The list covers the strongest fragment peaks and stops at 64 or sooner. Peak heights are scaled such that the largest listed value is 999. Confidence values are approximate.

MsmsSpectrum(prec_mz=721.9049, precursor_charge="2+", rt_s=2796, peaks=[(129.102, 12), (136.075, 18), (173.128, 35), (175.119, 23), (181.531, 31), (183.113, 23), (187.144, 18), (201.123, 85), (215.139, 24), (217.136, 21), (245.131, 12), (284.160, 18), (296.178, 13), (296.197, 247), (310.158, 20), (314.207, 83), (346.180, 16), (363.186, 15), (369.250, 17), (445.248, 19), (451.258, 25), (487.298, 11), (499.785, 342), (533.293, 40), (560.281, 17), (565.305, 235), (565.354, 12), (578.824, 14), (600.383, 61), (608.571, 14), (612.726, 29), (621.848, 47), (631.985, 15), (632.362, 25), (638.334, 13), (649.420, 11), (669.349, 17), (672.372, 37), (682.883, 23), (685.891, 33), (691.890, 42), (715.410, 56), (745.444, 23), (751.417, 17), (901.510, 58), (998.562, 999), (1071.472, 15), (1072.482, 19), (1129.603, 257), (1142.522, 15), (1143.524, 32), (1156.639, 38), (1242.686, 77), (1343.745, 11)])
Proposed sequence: VTIMPK[Carboxymethyl]DIQLAR
P(correct): 0.75
Peak assignments:
* 173.128 = a2
* 175.119 = y1
* 183.113 = b2-H2O
* 187.144 = int TI-CO
* 201.123 = b2
* 215.139 = int TI
* 217.136 = int IM-CO
* 245.131 = int IM
* 284.160 = int PK[Carboxymethyl]
* 296.197 = b3-H2O
* 314.207 = b3
* 346.180 = int TIM
* 445.248 = b4
* 451.258 = y7^2
* 487.298 = y4
* 499.785 = y8^2
* 565.305 = y9^2
* 600.383 = y5
* 621.848 = y10^2
* 672.372 = y11^2
* 715.410 = y6
* 901.510 = y7
* 998.562 = y8
* 1129.603 = y9
* 1242.686 = y10
* 1343.745 = y11

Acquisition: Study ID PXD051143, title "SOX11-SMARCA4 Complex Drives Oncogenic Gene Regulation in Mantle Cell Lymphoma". The sample derives from Homo sapiens. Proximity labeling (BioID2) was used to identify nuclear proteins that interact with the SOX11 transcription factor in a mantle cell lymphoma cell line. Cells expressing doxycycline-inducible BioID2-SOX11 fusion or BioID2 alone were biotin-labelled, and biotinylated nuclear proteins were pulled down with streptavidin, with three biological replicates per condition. Sample conditions: strain: JVM2; material: nuclear protein extract; genotype: BioID2-SOX11 fusion; treatment: doxycycline 0.1 ug/mL and biotin 50 uM; time: 24 h; extract: streptavidin pull-down of biotinylated proteins. Protein cleavage by trypsin. Fragmentation: HCD; instrument: Orbitrap Fusion Lumos.